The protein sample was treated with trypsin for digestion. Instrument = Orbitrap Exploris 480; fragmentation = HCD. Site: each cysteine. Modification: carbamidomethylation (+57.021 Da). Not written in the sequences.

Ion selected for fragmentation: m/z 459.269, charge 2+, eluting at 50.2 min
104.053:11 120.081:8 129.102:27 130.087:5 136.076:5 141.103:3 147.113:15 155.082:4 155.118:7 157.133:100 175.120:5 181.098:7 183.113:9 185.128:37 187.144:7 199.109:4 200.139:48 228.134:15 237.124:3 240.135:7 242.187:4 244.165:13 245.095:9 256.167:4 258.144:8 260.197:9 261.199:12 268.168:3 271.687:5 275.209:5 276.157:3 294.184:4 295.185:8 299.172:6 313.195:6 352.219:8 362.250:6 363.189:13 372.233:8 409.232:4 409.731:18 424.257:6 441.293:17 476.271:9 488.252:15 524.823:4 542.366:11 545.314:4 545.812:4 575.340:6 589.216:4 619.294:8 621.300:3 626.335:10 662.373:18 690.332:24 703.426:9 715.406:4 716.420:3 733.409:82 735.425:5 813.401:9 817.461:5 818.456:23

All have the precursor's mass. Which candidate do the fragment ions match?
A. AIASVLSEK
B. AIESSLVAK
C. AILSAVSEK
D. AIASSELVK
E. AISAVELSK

(A)

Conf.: very strong
Peak annotations: 129.102 [y1-18] | 130.087 [y1-17] | 147.113 [y1] | 157.133 [a2] | 185.128 [b2] | 256.167 [b3] | 258.144 [y2-18] | 276.157 [y2] | 363.189 [y3] | 424.257 [b5-18] | 476.271 [y4] | 575.340 [y5] | 662.373 [y6] | 715.406 [y7-18] | 733.409 [y7]
Likely co-fragmented peptide: NLAMPM[+15.9949]PK, charge 2, m/z 459.23; its peaks: 228.134 [b2] | 244.165 [y2] | 299.172 [b3] | 488.252 [y4] | 619.294 [y5] | 690.332 [y6]